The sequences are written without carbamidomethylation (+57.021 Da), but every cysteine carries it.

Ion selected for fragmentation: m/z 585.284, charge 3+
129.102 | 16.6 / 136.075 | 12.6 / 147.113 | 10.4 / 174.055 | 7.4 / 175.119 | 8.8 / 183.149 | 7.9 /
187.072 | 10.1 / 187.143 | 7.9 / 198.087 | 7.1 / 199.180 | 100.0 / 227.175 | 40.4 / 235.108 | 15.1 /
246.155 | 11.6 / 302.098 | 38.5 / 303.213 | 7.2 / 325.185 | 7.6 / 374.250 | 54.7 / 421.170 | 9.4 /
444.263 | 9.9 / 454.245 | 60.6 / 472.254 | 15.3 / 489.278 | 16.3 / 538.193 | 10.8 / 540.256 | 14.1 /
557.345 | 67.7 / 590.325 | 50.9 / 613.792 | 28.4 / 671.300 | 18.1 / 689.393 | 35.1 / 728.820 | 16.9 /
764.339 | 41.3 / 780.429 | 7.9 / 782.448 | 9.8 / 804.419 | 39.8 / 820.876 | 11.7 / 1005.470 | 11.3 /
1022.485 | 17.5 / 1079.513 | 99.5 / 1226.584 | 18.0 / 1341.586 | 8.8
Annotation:
ion	m/z
y1	147.11
y2	303.21
y3	374.25
y4	489.28
y5	590.33
y6	689.39
y7	804.42
y8	1022.49
y9	1079.51
y9 2+	540.26
y10	1226.58
y10 2+	613.79
y11 2+	671.30
y12 2+	728.82
y13 2+	764.34
y14 2+	820.88
b2	227.18
y1-H2O	129.10
y4-NH3	472.25
y8-NH3	1005.47
a2	199.18
internal AD	187.07
internal ADD	302.10
internal DFGW[Dioxidation]	538.19
Peptide: ILADDFGW[Dioxidation]DVTDARK 90%
PTMs: dioxidation on W8
Molecular formula: C77H116N20O27
Intensity explained: 74%
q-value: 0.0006
Observed mass: 1752.830 Da
Residues whose order the peaks leave open: none

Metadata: Taxonomy: Sordaria macrospora. Conditions of this sample: strain: R19027 (wild type); genotype: wild type; genome: PRJNA391581; material: mycelium; time: 7 days; medium: BMM liquid medium; method: trypsin digestion, pH 8. Proteins were cut into peptides with trypsin.